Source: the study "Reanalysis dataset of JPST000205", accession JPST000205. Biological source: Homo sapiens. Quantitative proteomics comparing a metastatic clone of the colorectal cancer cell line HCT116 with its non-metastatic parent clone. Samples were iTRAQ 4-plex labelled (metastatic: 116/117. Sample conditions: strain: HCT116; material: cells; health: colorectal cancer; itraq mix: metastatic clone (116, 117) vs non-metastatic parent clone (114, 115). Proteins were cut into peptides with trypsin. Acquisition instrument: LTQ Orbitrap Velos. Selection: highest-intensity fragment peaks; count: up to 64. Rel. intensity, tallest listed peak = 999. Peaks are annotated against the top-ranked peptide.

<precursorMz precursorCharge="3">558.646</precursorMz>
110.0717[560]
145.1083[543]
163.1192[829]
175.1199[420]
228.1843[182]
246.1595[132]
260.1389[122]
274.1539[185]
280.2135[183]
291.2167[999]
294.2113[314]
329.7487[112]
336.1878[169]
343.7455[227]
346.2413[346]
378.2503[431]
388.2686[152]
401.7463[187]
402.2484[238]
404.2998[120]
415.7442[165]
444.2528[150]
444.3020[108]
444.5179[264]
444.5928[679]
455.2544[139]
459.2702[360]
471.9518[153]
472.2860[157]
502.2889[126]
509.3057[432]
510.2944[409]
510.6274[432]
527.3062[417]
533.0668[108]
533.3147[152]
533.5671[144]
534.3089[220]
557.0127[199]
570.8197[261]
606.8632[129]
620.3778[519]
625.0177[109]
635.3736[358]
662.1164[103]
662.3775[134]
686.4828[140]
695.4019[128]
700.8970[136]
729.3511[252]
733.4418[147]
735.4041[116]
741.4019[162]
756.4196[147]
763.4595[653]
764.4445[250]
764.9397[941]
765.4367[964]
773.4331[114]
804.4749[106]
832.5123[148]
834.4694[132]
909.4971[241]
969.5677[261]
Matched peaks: y1 +R (175.1199) | y5 (804.4749) | y7++ +AQ (502.2889) | y8++ +H (570.8197) | y10++ +FL (700.8970) | b1 +(+144.10)-E (274.1539) | b3 +FL (534.3089) | b4++ +H (336.1878) | b10-H2O++ (741.4019) | a1 (246.1595) | immonium H (110.0717)
Peptide call: (+144.10)-EFLHAQEEVK(+144.10)R
P(correct): 0.90
Alternatives: none close
PTMs: an iTRAQ 4-plex tag on the N-terminus and an iTRAQ 4-plex tag on K10
Elemental formula: C69[13C]6H120N20[15N]2O21
Taxon: Homo sapiens
Order taken from the database: F2-L3, A5-Q6, E7-K10